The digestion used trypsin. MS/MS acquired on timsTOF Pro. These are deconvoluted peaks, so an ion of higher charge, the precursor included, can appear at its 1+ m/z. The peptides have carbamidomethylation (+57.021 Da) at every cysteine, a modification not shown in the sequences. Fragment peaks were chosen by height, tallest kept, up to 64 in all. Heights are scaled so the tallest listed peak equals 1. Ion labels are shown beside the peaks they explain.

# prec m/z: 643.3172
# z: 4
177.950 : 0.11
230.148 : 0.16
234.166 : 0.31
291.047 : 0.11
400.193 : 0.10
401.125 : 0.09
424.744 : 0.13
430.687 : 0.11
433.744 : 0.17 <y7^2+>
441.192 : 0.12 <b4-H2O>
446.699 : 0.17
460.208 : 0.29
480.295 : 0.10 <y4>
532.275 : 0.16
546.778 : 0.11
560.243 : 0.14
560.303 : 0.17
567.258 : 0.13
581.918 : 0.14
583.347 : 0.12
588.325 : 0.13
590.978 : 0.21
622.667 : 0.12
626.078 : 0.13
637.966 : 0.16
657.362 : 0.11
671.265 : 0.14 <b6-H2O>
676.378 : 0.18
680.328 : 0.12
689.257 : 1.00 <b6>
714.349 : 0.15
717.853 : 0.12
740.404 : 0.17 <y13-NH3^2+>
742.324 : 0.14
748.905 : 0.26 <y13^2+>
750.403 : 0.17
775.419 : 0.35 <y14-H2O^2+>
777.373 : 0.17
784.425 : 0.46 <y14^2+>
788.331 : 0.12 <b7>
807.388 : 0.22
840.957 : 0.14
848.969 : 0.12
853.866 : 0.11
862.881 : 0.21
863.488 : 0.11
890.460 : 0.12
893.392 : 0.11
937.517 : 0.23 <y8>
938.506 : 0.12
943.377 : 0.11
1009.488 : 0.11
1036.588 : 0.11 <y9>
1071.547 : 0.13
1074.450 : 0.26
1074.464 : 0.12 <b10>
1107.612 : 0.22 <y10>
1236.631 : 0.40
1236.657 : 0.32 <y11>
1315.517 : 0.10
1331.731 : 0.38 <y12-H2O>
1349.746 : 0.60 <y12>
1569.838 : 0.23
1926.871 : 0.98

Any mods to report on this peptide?
Nope.

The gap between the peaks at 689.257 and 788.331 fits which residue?
The separation is 99.074, consistent with valine (V) at residue mass 99.068.

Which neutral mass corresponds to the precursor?
2569.240 Da, which is the difference m/z − 1.00728 multiplied by 4.

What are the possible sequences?
LESEDDVSQAFLEAVAEEKPHVK
Chance of being right: 99%
Alternatives: none

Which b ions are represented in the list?
b6, b7 and b10.